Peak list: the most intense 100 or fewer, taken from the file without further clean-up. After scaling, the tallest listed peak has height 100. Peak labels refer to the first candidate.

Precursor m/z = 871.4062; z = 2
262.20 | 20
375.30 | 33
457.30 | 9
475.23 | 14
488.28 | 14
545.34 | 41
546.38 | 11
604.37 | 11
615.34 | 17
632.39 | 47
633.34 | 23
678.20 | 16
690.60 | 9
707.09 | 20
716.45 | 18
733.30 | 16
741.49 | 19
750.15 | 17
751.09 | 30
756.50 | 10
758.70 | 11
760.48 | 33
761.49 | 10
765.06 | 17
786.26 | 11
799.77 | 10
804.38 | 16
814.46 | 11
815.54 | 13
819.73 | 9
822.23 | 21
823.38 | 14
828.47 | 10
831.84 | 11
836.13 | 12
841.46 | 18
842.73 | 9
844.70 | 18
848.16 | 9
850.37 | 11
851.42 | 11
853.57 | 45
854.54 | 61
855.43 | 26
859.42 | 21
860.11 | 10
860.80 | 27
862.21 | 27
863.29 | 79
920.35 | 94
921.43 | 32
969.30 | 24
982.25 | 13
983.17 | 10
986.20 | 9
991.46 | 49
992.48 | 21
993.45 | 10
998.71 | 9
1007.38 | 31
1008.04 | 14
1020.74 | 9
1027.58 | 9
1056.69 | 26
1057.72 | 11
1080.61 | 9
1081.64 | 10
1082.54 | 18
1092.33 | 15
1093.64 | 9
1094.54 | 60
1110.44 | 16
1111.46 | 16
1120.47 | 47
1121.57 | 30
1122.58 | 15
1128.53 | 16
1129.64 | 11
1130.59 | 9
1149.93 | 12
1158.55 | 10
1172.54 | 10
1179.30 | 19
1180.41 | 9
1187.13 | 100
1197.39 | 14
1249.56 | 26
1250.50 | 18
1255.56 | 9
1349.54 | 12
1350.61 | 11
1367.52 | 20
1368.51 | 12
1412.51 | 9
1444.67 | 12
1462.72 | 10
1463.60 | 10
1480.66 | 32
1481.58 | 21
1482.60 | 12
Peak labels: 262.20 -> y2; 375.30 -> y3; 475.23 -> b4-H2O; 488.28 -> y4; 545.34 -> y5; 546.38 -> y5 M+1; 615.34 -> y6-NH3; 632.39 -> y6; 633.34 -> y6 M+1; 733.30 -> b6-H2O; 760.48 -> y7; 761.49 -> y7 M+1; 804.38 -> b7-H2O; 863.29 -> p-NH3(2+); 920.35 -> y8; 921.43 -> y8 M+1; 991.46 -> y9; 992.48 -> y9 M+1; 1092.33 -> b9-H2O; 1110.44 -> b9; 1120.47 -> y10; 1121.57 -> y10 M+1; 1197.39 -> b10; 1249.56 -> y11; 1250.50 -> y11 M+1; 1349.54 -> b12-H2O; 1350.61 -> b12-H2O M+1; 1367.52 -> b12; 1368.51 -> b12 M+1; 1412.51 -> y12; 1462.72 -> b13-H2O; 1463.60 -> b13-NH3; 1480.66 -> b13; 1481.58 -> b13 M+1
Peptide matches:
#1 ELSYEEAC(cam)QSGLISR, 0.99
Modifications: carbamidomethylation on C8; Molecular formula: C72H116N20O28S; Monoisotopic mass: 1740.7989 Da; Error: -0.6 ppm; Explained intensity: 43%; Bond coverage: 11 of 14; Observed mass: 1740.798 Da; Stretches of unproven order: E1-S3, S14-R15

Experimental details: Sample from Magallana gigas. Proteolysis: trypsin. Fragment masses are of low resolution, good to about 0.5 m/z.